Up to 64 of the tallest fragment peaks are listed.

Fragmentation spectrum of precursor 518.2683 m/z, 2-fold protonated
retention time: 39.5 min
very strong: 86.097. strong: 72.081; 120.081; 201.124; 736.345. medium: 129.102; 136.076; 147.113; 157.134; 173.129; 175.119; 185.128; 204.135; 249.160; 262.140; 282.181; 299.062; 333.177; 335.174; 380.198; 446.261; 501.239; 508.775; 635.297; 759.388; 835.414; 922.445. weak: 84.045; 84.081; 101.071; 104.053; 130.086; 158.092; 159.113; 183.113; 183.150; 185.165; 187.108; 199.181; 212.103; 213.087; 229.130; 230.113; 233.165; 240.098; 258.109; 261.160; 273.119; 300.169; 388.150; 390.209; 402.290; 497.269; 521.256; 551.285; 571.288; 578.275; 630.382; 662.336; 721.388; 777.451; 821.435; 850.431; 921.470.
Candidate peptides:
#1 ISVTGGWMGK (prob. 99%)
Mods: none; Elemental formula: C46H74N12O13S; Mass error: +0.1 ppm; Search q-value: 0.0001; Order not fixed by the main ion series: none
Marked peaks: Imm-V 72.08; Imm-K-NH3 84.08; Imm-L/I 86.10; Imm-M 104.05; y_1-H2O 129.10; y_1-NH3 130.09; y_1 147.11; a_2 173.13; b_2-H2O 183.11; y_2-NH3 187.11; b_2 201.12; y_2 204.14; b_3-H2O 282.18; y_3 335.17; b_6-H2O 497.27; y_4 521.26; y_5 578.28; y_6 635.30; y_7 736.35; y_8 835.41; y_9 922.45

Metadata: Sample origin: Synechocystis sp. PCC 6803 substr. GT-I. Sample details: strain: PCC 6803 substrain GT-I; material: cells; medium: BG-11; setting: turbidostat photobioreactor, artificial day-night light regime, 7% CO2. The sample was digested using trypsin. The instrument in this experiment was Q Exactive HF; ions were fragmented by HCD.